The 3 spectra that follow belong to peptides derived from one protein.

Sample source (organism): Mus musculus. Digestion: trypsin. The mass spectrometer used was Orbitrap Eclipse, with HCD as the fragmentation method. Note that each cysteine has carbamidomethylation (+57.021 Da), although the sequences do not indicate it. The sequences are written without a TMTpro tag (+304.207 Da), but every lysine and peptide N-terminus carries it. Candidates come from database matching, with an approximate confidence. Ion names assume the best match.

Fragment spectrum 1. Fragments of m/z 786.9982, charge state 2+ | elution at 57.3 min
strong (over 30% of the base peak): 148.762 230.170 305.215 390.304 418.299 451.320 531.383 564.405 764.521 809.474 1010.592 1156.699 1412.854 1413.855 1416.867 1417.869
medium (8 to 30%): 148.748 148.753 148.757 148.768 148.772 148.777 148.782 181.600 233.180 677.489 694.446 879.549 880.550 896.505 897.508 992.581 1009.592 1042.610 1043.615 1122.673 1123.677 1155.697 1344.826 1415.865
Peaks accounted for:
- 305.22: tag ion
- 390.30: a1
- 418.30: b1
- 451.32: y1
- 531.38: b2
- 564.41: y2
- 677.49: y3
- 694.45: b3
- 764.52: y4
- 809.47: b4
- 879.55: y5
- 896.51: b5
- 1009.59: b6
- 1042.61: y6
- 1122.67: b7
- 1155.70: y7
Shortlist:
1. ILYDSLLK (secure)

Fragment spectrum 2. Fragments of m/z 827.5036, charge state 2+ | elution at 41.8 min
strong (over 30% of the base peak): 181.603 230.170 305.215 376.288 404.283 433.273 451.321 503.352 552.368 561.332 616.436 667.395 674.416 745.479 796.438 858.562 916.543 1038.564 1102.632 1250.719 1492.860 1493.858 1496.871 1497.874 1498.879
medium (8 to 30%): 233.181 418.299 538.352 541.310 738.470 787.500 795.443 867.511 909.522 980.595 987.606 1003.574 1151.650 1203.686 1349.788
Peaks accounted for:
- 305.22: tag ion
- 433.27: b1
- 451.32: y1
- 538.35: y2
- 561.33: b2
- 674.42: b3
- 738.47: y4
- 787.50: b4
- 867.51: y5
- 916.54: b5
- 980.60: y6
- 1003.57: b6
- 1203.69: b8
Shortlist:
1. QQLLESLSK (secure)

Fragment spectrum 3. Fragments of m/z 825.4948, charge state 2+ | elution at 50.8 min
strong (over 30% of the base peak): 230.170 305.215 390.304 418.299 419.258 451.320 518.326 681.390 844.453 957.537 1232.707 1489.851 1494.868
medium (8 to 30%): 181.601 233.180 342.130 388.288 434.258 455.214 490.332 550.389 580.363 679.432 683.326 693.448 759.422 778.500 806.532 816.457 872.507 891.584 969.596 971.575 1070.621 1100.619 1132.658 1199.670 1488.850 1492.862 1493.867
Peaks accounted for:
- 305.22: tag ion
- 419.26: b1
- 451.32: y1
- 490.33: a2
- 518.33: b2
- 580.36: y2
- 681.39: b3
- 693.45: y3
- 806.53: y4
- 816.46: a4
- 844.45: b4
- 957.54: b5
- 969.60: y5
- 1070.62: b6
- 1132.66: y6
- 1199.67: b7
Shortlist:
1. NVYYLLEK (secure)

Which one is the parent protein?
Centrosomal protein of 55 kDa (Cep55, Q8BT07).

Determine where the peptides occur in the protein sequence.
NVYYLLEK (73-80), QQLLESLSK (115-123), ILYDSLLK (333-340).

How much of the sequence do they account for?
25 of the 462 residues, or 5%.